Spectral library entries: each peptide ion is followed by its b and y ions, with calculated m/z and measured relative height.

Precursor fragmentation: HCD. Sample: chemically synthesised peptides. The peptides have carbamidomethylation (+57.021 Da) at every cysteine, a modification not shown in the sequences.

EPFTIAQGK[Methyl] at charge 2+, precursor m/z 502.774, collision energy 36
- 161.128 | 7.0 "y1+"
- 218.150 | 35.0 "y2+"
- 227.103 | 2.0 "b2+"
- 346.208 | 24.0 "y3+"
- 417.246 | 100.0 "y4+"
- 438.253 | 2.0 "y8++"
- 530.330 | 55.0 "y5+"
- 631.377 | 50.0 "y6+"
- 778.446 | 31.0 "y7+"

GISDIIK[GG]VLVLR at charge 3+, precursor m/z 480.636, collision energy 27
- 171.113 | 32.0 "b2+"
- 175.119 | 17.0 "y1+"
- 194.139 | 1.0 "y3++"
- 250.681 | 5.0 "y4++"
- 258.145 | 4.0 "b3+"
- 288.203 | 37.0 "y2+"
- 300.216 | 2.0 "y5++"
- 373.172 | 11.0 "b4+"
- 387.271 | 100.0 "y3+"
- 421.285 | 35.0 "y6++"
- 470.777 | 1.0 "b8++"
- 477.827 | 33.0 "y7++"
- 486.256 | 16.0 "b5+"
- 500.355 | 98.0 "y4+"
- 534.369 | 21.0 "y8++"
- 591.882 | 6.0 "y9++"
- 599.340 | 6.0 "b6+"
- 599.424 | 84.0 "y5+"
- 635.398 | 64.0 "y10++"
- 841.562 | 40.0 "y6+"
- 940.546 | 20.0 "b8+"
- 954.646 | 19.0 "y7+"
- 1053.630 | 2.0 "b9+"
- 1067.730 | 2.0 "y8+"

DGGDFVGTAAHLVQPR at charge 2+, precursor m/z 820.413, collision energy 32
- 173.056 | 7.0 "b2+"
- 175.119 | 8.0 "y1+"
- 230.077 | 14.0 "b3+"
- 272.172 | 33.0 "y2+"
- 345.104 | 60.0 "b4+"
- 400.230 | 27.0 "y3+"
- 446.262 | 3.0 "y8++"
- 492.173 | 37.0 "b5+"
- 496.785 | 4.0 "y9++"
- 499.299 | 23.0 "y4+"
- 525.296 | 19.0 "y10++"
- 574.830 | 13.0 "y11++"
- 591.241 | 8.0 "b6+"
- 612.383 | 24.0 "y5+"
- 648.262 | 2.0 "b7+"
- 648.365 | 11.0 "y12++"
- 705.878 | 2.0 "y13++"
- 734.389 | 2.0 "y14++"
- 749.310 | 2.0 "b8+"
- 749.442 | 32.0 "y6+"
- 762.900 | 5.0 "y15++"
- 891.516 | 26.0 "y8+"
- 992.564 | 17.0 "y9+"
- 1028.443 | 6.0 "b11+"
- 1049.585 | 100.0 "y10+"
- 1141.527 | 4.0 "b12+"
- 1148.653 | 24.0 "y11+"
- 1240.596 | 4.0 "b13+"
- 1295.722 | 3.0 "y12+"
- 1368.654 | 3.0 "b14+"

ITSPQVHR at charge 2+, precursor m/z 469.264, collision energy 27
- 175.119 | 9.0 "y1+"
- 215.139 | 31.0 "b2+"
- 270.156 | 2.0 "y4++"
- 312.178 | 10.0 "y2+"
- 318.682 | 76.0 "y5++"
- 362.198 | 83.0 "y6++"
- 411.246 | 11.0 "y3+"
- 412.722 | 27.0 "y7++"
- 539.305 | 9.0 "y4+"
- 626.351 | 1.0 "b6+"
- 636.358 | 74.0 "y5+"
- 723.390 | 100.0 "y6+"
- 763.410 | 3.0 "b7+"
- 824.437 | 44.0 "y7+"

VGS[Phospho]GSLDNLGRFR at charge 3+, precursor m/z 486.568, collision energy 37
- 157.097 | 14.0 "b2+"
- 175.119 | 28.0 "y1+"
- 268.159 | 3.0 "y4++"
- 322.187 | 10.0 "y2+"
- 324.096 | 1.0 "b3+"
- 324.701 | 5.0 "y5++"
- 381.722 | 100.0 "y6++"
- 439.236 | 36.0 "y7++"
- 495.778 | 27.0 "y8++"
- 535.310 | 10.0 "y4+"
- 539.294 | 29.0 "y9++"
- 567.804 | 26.0 "y10++"
- 762.437 | 6.0 "y6+"
- 877.464 | 6.0 "y7+"

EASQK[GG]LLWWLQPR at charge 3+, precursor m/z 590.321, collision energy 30
- 175.119 | 6.0 "y1+"
- 201.087 | 8.0 "b2+"
- 257.161 | 3.0 "y4++"
- 272.172 | 32.0 "y2+"
- 350.200 | 5.0 "y5++"
- 400.230 | 39.0 "y3+"
- 443.240 | 8.0 "y6++"
- 513.314 | 94.0 "y4+"
- 535.785 | 2.0 "b8++"
- 658.315 | 2.0 "b5+"
- 677.393 | 3.0 "y9++"
- 699.394 | 100.0 "y5+"
- 771.400 | 10.0 "b6+"
- 784.938 | 2.0 "y11++"
- 884.484 | 14.0 "b7+"
- 885.473 | 74.0 "y6+"
- 998.557 | 16.0 "y7+"
- 1070.563 | 6.0 "b8+"
- 1111.641 | 4.0 "y8+"

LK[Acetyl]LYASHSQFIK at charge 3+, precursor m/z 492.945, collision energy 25
- 147.113 | 11.0 "y1+"
- 284.197 | 29.0 "b2+"
- 380.211 | 4.0 "y6++"
- 397.281 | 3.0 "b3+"
- 423.727 | 3.0 "y7++"
- 428.240 | 4.0 "b7++"
- 459.246 | 8.0 "y8++"
- 535.324 | 1.0 "y4+"
- 535.785 | 4.0 "b9++"
- 540.777 | 23.0 "y9++"
- 597.319 | 100.0 "y10++"
- 609.319 | 8.0 "b10++"
- 622.356 | 9.0 "y5+"
- 682.372 | 40.0 "y11++"
- 759.415 | 3.0 "y6+"
- 846.447 | 3.0 "y7+"
- 917.484 | 6.0 "y8+"
- 1080.547 | 3.0 "y9+"

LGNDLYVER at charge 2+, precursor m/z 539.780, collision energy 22
- 171.113 | 22.0 "b2+"
- 175.119 | 9.0 "y1+"
- 285.156 | 15.0 "b3+"
- 304.162 | 18.0 "y2+"
- 400.183 | 33.0 "b4+"
- 403.230 | 38.0 "y3+"
- 454.727 | 26.0 "y7++"
- 483.238 | 5.0 "y8++"
- 513.267 | 21.0 "b5+"
- 566.293 | 100.0 "y4+"
- 676.330 | 8.0 "b6+"
- 679.377 | 39.0 "y5+"
- 775.398 | 4.0 "b7+"
- 794.404 | 29.0 "y6+"
- 904.441 | 2.0 "b8+"
- 908.447 | 33.0 "y7+"
- 965.469 | 49.0 "y8+"

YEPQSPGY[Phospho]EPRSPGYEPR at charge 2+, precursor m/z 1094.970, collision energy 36
- 175.119 | 13.0 "y1+"
- 272.172 | 100.0 "y2+"
- 293.113 | 7.0 "b2+"
- 401.214 | 3.0 "y3+"
- 529.773 | 21.0 "y9++"
- 564.278 | 2.0 "y4+"
- 718.352 | 31.0 "y6+"
- 792.846 | 30.0 "y13++"
- 805.384 | 18.0 "y7+"
- 836.362 | 20.0 "y14++"
- 900.391 | 11.0 "y15++"
- 948.917 | 88.0 "y16++"
- 1058.538 | 22.0 "y9+"
- 1487.631 | 4.0 "y12+"
- 1584.684 | 5.0 "y13+"
- 1625.663 | 5.0 "b14+"

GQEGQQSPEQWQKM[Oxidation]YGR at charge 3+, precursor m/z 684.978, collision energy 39
- 175.119 | 17.0 "y1+"
- 186.087 | 100.0 "b2+"
- 232.140 | 19.0 "y2+"
- 315.130 | 19.0 "b3+"
- 372.151 | 4.0 "b4+"
- 395.204 | 30.0 "y3+"
- 492.740 | 2.0 "y7++"
- 500.210 | 1.0 "b5+"
- 542.239 | 15.0 "y4+"
- 556.769 | 4.0 "y8++"
- 621.290 | 5.0 "y9++"
- 669.817 | 16.0 "y10++"
- 670.334 | 25.0 "y5+"
- 713.333 | 8.0 "y11++"
- 756.347 | 2.0 "b13++"
- 798.393 | 15.0 "y6+"
- 984.472 | 13.0 "y7+"
- 1112.531 | 5.0 "y8+"
- 1241.573 | 4.0 "y9+"
- 1338.626 | 7.0 "y10+"
- 1425.658 | 2.0 "y11+"

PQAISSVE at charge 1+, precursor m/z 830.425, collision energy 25
- 226.119 | 26.0 "b2+"
- 247.129 | 3.0 "y2+"
- 297.156 | 79.0 "b3+"
- 410.240 | 100.0 "b4+"
- 421.193 | 3.0 "y4+"
- 497.272 | 37.0 "b5+"
- 534.277 | 8.0 "y5+"
- 584.304 | 25.0 "b6+"
- 605.314 | 11.0 "y6+"
- 683.372 | 40.0 "b7+"
- 733.373 | 3.0 "y7+"

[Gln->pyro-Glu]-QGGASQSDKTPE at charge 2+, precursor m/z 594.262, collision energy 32
- 148.060 | 1.0 "y1+"
- 245.113 | 100.0 "y2+"
- 297.119 | 13.0 "b4+"
- 346.161 | 7.0 "y3+"
- 384.151 | 12.0 "b5+"
- 474.256 | 3.0 "y4+"
- 512.210 | 4.0 "b6+"
- 589.283 | 2.0 "y5+"
- 599.242 | 6.0 "b7+"
- 676.315 | 10.0 "y6+"
- 714.269 | 2.0 "b8+"
- 804.373 | 2.0 "y7+"
- 842.364 | 3.0 "b9+"
- 891.405 | 3.0 "y8+"
- 943.412 | 29.0 "b10+"

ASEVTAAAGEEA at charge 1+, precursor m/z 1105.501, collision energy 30
- 288.119 | 41.0 "b3+"
- 387.187 | 29.5 "b4+"
- 476.199 | 30.8 "y5+"
- 488.235 | 34.6 "b5+"
- 547.236 | 51.3 "y6+"
- 559.272 | 71.8 "b6+"
- 630.309 | 100.0 "b7+"
- 701.346 | 42.3 "b8+"
- 887.411 | 26.9 "b10+"

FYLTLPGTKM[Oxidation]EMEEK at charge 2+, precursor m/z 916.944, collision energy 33
- 147.113 | 9.0 "y1+"
- 276.155 | 9.0 "y2+"
- 311.139 | 85.0 "b2+"
- 424.223 | 24.0 "b3+"
- 525.271 | 27.0 "b4+"
- 536.238 | 7.0 "y4+"
- 598.270 | 33.0 "y10++"
- 654.812 | 7.0 "y11++"
- 665.281 | 3.0 "y5+"
- 761.878 | 8.0 "y13++"
- 812.316 | 7.0 "y6+"
- 940.411 | 5.0 "y7+"
- 1098.481 | 9.0 "y9+"
- 1195.533 | 100.0 "y10+"
- 1308.617 | 9.0 "y11+"
- 1409.665 | 8.0 "y12+"